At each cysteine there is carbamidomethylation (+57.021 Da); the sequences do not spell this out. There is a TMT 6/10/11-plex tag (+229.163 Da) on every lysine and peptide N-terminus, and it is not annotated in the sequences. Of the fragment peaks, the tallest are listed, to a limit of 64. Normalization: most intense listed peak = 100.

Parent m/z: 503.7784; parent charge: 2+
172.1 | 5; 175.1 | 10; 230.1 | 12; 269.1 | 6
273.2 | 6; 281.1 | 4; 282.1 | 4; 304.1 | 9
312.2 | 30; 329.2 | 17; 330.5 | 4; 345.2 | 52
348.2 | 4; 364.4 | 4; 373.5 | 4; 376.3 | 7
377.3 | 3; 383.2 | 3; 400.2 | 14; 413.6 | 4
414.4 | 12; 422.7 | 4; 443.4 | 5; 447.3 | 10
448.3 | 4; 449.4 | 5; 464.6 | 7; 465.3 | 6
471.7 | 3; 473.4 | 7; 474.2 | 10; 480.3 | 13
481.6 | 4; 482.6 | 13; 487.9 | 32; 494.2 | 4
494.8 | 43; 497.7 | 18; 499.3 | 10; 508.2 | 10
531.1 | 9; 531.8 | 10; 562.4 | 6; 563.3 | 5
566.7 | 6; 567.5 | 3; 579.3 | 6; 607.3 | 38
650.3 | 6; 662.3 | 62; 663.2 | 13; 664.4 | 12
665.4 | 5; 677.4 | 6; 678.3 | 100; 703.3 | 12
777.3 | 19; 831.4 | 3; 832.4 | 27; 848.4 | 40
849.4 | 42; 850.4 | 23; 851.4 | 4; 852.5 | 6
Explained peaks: 175.1 y1 +R; 329.2 y3 +PG; 400.2 y4 +A; 499.3 y5 +V; 662.3 y6 +Y; 345.2 b1 +D; 508.2 b2 +Y; 607.3 b3 +V; 678.3 b4 +A; 832.4 b6 +PG; 312.2 y3-NH3; 383.2 y4-NH3; 480.3 a2; 579.3 a3; 650.3 a4; 494.8 prec-H2O 2+; 663.2 y6 13C
Top hit: DYVAPGR
ID confidence: almost certain
Mods: only the fixed ones
Formula: C42[13C]4H72N11[15N]O13
Calculated monoisotopic mass: 1005.5446 Da
Error: -2.4 ppm
Share of listed intensity explained: 51%
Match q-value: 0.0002
Source protein: Haptoglobin (Hp, P06866)
Residues whose order the peaks leave open: P5-G6

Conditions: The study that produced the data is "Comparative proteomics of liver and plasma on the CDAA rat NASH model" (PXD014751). organism=Rattus norvegicus. Experimental condition: strain: Han Wistar (RjHan:WI); time: 12 weeks on diet; diet: CDAA and CSAA animals mixed in one TMT plex. Proteins were digested with trypsin. Acquisition: CID on Orbitrap Fusion Lumos. Low-resolution MS/MS; allow 0.5 m/z on fragment masses.